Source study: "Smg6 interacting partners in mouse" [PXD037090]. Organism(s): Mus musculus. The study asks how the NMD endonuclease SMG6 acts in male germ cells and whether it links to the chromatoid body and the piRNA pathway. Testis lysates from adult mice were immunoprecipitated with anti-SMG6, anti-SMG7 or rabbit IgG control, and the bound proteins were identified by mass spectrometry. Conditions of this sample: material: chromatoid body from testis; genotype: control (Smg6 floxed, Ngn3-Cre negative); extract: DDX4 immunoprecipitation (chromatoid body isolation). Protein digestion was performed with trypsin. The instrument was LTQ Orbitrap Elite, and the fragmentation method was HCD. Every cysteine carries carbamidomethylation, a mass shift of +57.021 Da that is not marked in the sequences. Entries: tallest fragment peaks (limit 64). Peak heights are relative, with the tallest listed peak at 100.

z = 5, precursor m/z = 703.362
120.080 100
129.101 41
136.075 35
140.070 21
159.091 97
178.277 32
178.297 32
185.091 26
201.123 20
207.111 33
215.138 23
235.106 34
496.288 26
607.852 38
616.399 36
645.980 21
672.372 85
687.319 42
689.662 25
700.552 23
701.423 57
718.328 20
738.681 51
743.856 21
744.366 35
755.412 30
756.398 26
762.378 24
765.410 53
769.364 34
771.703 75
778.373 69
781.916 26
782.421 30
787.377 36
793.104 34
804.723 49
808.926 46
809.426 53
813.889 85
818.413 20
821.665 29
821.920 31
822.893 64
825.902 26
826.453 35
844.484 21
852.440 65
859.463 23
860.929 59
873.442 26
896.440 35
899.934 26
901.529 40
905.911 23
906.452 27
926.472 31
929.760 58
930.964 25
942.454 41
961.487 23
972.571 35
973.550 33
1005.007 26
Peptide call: ETSSALTHAGAHLDLSAFSSWEELASLGLDRLK
P(correct): 90%
Formula: C154H242N42O52 | Calculated monoisotopic mass: 3511.7583 Da | Matched intensity: 38% | Bonds covered: 10 of 32 | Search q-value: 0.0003 | Protein: Splicing factor 3A subunit 3 (Sf3a3, Q9D554) | Residues: 232-264 | Order not fixed by the main ion series: E1-L15, A17-F18, E23-L24, S26-L27, G28-K33
Fragment ions: 120.080 immonium F, 129.101 y1-H2O, 159.091 immonium W, 607.852 y11++, 672.372 y12++, 687.319 b14-H2O++, 701.423 y6, 743.856 b15-H2O++, 756.398 y13-H2O++, 765.410 y13++, 787.377 b16-H2O++, 808.926 y14++, 809.426 y14++ M+1, 822.893 b17-H2O++, 852.440 y15++, 901.529 y8, 961.487 y17++, 972.571 y9, 1005.007 y18++